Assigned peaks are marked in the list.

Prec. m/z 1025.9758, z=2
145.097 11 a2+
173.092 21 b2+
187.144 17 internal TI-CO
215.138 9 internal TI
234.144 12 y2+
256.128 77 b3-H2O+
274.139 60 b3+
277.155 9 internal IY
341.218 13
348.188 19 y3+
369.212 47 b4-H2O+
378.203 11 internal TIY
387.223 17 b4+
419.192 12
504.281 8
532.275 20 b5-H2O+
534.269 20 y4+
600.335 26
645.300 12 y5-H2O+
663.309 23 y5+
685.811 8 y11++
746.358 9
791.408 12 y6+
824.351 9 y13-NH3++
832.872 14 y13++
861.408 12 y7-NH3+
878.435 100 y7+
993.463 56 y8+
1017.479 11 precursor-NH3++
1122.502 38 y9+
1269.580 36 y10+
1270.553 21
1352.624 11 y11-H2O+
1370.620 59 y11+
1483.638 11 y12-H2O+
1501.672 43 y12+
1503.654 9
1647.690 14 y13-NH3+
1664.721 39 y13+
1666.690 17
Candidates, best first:
1. TATIYMTFEN(+0.98)SKEWNSK | 0.99
Mods: deamidation on N10
Theoretical neutral mass: 2049.9354 Da
Error: +0.8 ppm
Bond coverage: 14 of 16
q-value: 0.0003

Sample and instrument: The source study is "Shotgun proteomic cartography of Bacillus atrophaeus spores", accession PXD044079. Sample from Bacillus atrophaeus ATCC 9372. enzyme=trypsin. The experiment used Q Exactive HF as its mass spectrometer.